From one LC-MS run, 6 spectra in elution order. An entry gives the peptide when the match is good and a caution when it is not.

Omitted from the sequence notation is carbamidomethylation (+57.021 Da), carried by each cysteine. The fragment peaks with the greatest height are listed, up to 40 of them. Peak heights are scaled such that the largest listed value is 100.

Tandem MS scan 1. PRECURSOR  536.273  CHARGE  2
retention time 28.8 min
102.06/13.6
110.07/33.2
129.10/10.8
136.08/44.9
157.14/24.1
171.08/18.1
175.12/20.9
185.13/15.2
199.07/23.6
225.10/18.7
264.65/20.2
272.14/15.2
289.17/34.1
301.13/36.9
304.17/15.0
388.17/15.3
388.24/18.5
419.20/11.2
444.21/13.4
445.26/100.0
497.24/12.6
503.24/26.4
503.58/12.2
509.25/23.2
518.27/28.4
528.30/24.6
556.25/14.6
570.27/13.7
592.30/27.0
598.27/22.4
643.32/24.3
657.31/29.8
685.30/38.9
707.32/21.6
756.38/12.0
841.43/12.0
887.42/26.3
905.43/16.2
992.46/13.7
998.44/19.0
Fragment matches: {"175.12": "y1 +R", "304.17": "y2 +E", "556.25": "y4 +HD", "657.31": "y5 +T", "756.38": "y6 +V", "887.42": "y7 +M", "444.21": "y7++", "185.13": "b2 +AI", "157.14": "a2", "445.26": "internal-IMVT", "102.06": "imm. E", "110.07": "imm. H"}
Top hit: AIMVTHDER (prob. 99%)

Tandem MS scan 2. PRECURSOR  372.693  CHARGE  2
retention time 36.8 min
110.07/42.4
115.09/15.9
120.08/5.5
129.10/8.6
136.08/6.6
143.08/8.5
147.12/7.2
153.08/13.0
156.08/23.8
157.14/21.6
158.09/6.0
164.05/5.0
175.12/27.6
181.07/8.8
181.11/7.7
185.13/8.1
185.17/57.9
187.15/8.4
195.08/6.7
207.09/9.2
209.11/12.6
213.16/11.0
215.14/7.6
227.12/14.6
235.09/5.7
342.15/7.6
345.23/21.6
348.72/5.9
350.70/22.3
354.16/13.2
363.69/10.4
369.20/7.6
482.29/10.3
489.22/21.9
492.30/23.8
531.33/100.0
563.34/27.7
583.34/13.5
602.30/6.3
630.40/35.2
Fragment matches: {"156.08": "y1 +H", "227.12": "y2 +A", "342.15": "y3 +D", "489.22": "y4 +F", "602.30": "y5 +I", "143.08": "b2 +AA", "209.11": "y2-H2O", "115.09": "a2", "110.07": "imm. H", "120.08": "imm. F"}
Top hit: AAIFDAH (prob. 99%)

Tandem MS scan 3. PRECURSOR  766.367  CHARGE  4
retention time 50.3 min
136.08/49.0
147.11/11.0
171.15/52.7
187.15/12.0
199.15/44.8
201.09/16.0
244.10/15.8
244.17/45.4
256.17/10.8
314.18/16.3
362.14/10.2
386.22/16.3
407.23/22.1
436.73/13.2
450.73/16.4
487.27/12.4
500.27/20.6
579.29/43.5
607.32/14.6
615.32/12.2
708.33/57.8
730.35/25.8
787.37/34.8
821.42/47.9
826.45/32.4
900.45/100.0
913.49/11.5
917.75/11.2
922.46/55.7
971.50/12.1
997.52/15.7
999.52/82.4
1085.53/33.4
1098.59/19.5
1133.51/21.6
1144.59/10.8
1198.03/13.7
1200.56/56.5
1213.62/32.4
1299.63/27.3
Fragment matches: {"1133.51": "y18++", "1198.03": "y19++ +E", "917.75": "y23+++", "199.15": "b2 +VV", "171.15": "a2", "244.10": "internal-N[+0.9840]GA", "314.18": "internal-ALE", "136.08": "imm. Y"}
Top hit: VVLN[+0.9840]GALEGDYNDHIEFINREDDEER (prob. 50%)

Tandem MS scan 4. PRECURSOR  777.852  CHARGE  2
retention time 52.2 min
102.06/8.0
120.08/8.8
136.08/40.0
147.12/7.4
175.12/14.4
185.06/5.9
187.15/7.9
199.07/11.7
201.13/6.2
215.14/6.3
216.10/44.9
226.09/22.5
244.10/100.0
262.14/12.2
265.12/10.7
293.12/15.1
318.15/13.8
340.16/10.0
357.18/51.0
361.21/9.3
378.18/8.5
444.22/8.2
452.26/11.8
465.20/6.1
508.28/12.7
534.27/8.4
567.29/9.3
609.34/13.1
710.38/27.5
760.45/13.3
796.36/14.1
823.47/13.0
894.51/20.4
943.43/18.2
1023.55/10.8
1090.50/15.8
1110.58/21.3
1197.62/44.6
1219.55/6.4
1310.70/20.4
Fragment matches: {"147.12": "y1 +K", "452.26": "y4 +GFT", "567.29": "y5 +N[+0.9840]", "796.36": "y7 +ND", "943.43": "y8 +F", "1090.50": "y9 +F", "1219.55": "y10 +E", "465.20": "b4", "318.15": "b3-H2O", "102.06": "imm. E", "120.08": "imm. F", "136.08": "imm. Y"}
Top hit: ATYEFFNDN[+0.9840]GFTK (prob. 98%)

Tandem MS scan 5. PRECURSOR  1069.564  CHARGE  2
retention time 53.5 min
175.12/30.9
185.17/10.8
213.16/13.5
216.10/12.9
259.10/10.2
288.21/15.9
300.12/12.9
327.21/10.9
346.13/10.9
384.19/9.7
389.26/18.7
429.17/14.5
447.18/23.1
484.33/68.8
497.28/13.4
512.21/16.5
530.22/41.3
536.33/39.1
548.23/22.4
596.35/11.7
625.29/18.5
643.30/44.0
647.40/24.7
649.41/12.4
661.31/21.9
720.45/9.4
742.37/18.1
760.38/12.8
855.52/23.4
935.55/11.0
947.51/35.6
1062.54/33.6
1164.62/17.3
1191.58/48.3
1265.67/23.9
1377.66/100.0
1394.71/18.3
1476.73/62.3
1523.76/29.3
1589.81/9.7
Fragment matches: {"175.12": "y1 +R", "288.21": "y2 +L", "389.26": "y3 +T", "536.33": "y4 +F", "649.41": "y5 +I", "720.45": "y6 +A", "935.55": "y8 +NT", "1164.62": "y10 +ND", "1265.67": "y11 +T", "1394.71": "y12 +E", "1523.76": "y13 +E", "213.16": "b2 +VL", "327.21": "b3 +N", "497.28": "b5-H2O", "596.35": "b6-H2O", "185.17": "a2"}
Top hit: VLNTSVEETNDNTAIFTLR at M+1 (prob. 99%)

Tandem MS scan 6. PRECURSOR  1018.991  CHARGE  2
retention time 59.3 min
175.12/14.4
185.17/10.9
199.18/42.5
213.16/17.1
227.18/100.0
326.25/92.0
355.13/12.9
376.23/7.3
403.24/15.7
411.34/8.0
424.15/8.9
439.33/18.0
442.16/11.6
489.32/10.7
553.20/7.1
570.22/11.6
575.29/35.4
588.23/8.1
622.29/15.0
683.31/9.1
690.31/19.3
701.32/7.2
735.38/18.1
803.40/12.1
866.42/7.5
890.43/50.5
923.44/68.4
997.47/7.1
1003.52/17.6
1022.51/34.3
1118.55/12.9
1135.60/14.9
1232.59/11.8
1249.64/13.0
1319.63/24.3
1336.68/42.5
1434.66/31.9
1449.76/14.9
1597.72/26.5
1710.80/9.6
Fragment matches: {"622.29": "y6", "735.38": "y7 +L", "866.42": "y8 +M", "923.44": "y9 +G", "1022.51": "y10 +V", "1135.60": "y11 +L", "1249.64": "y12 +N", "1336.68": "y13 +S", "1449.76": "y14 +I", "588.23": "b5", "701.32": "b6 +I", "355.13": "b3-H2O", "442.16": "b4-H2O", "570.22": "b5-H2O", "683.31": "b6-H2O", "997.47": "b9-H2O"}
Top hit: EENSQISNLVGMLD[-18.0106]GYSAK (prob. 55%) / EENSQISNLVGMLDGYS[-18.0106]AK (prob. 30%)
The site of the modification is ambiguous.

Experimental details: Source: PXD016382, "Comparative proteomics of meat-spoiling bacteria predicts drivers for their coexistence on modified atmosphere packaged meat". Digestion protease: trypsin. Tandem mass spectra were obtained on Q Exactive HF-X by means of HCD fragmentation.